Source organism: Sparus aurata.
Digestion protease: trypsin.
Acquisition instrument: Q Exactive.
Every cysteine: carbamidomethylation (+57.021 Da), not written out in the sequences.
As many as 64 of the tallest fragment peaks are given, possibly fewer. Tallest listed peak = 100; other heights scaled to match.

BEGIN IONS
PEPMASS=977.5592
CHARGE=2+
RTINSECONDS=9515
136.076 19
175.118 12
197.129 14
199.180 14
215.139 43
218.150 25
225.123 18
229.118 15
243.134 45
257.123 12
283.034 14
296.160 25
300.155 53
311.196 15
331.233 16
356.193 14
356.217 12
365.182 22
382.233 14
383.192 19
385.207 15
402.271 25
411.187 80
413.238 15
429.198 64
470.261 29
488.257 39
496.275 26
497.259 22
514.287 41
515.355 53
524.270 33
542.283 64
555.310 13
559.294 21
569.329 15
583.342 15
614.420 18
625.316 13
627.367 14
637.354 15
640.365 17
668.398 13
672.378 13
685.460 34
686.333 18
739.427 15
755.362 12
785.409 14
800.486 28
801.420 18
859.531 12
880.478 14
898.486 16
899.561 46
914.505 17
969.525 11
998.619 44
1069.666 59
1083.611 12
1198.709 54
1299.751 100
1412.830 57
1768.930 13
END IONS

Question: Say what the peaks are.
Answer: a2 215.139, y2 218.150, b2-H2O 225.123, int(DL) 229.118, b2 243.134, b3-H2O 296.160, int(LAD) 300.155, y3 331.233, int(AVVD) 385.207, y4 402.271, b4-H2O 411.187, int(LADL) 413.238, b4 429.198, a5 514.287, y5 515.355, b5-H2O 524.270, b5 542.283, y6 614.420, b6-H2O 637.354, y7 685.460, y8 800.486, y9 899.561, y10 998.619, y11 1069.666, y12 1198.709, y13 1299.751, y14 1412.830

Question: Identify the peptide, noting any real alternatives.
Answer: ELADLLTEAVVDAVLAIAK - 99%

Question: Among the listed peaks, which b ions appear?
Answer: b2, b4 and b5.